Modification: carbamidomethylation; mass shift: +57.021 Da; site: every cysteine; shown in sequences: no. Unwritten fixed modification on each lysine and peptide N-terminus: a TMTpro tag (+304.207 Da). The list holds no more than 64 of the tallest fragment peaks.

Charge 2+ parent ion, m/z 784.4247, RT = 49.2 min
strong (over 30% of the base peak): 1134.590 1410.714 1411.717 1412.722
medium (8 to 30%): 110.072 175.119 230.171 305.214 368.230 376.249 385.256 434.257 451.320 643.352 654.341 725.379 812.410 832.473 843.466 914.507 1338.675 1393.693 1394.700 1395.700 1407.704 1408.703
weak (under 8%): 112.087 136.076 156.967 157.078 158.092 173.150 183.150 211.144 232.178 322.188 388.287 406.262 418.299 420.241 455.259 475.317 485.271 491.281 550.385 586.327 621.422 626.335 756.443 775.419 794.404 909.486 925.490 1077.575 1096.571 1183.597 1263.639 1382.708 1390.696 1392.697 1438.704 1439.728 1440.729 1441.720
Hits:
1. EGYASIGGGSPLR	secure
Formula: C62[13C]7H111N17[15N]2O22; Calculated monoisotopic mass: 1566.8327 Da; Mass error: +1.4 ppm; Bond coverage: 10 of 12; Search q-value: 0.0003; Observed mass: 1566.835 Da; Order not fixed by the main ion series: P11-L12
Identified fragments: 112.087 imm. R-NH3, 136.076 imm. Y, 158.092 y1-NH3, 175.119 y1, 305.214 tag ion, 368.230 y3-NH3, 385.256 y3, 406.262 a1, 434.257 b1, 455.259 y4-NH3, 491.281 b2, 586.327 y6, 643.352 y7, 654.341 b3, 725.379 b4, 756.443 y8, 775.419 precursor-H2O²⁺, 794.404 b5-H2O, 812.410 b5, 843.466 y9, 914.507 y10, 925.490 b6, 1077.575 y11, 1096.571 b9, 1134.590 y12, 1183.597 b10

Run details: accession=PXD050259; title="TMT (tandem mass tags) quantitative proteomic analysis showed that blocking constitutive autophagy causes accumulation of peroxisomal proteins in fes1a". The sample originates from Arabidopsis thaliana. Proteins were subjected to digestion with trypsin. Setup: Q Exactive HF, HCD.